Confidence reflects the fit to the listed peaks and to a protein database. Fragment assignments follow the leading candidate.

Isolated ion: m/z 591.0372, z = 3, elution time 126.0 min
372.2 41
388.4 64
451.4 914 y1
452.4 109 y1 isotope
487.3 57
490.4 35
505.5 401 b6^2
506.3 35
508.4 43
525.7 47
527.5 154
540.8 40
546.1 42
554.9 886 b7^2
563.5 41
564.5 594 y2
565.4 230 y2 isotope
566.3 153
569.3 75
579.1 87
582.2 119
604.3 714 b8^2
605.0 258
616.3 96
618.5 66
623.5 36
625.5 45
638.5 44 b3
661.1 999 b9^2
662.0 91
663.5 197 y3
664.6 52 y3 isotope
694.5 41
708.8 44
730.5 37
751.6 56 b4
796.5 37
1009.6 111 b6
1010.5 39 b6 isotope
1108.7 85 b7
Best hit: [TMTpro]-YGIIEEVVIK[TMTpro], probability 99%
Monoisotopic mass: 1770.0788 Da
Precursor error: +6.2 ppm
Matched intensity: 75%
Backbone bonds with an ion: 6 of 9
Taxon: Homo sapiens
Order not shown by the fragments: Y1-I3

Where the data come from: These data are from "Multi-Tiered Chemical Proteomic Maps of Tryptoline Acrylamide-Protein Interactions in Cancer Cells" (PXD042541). The sample was sourced from Homo sapiens. Recorded for this sample: strain: Ramos; material: cells. Proteolysis: trypsin. Dissociation method: CID. Fragment m/z values are accurate only to about 0.5.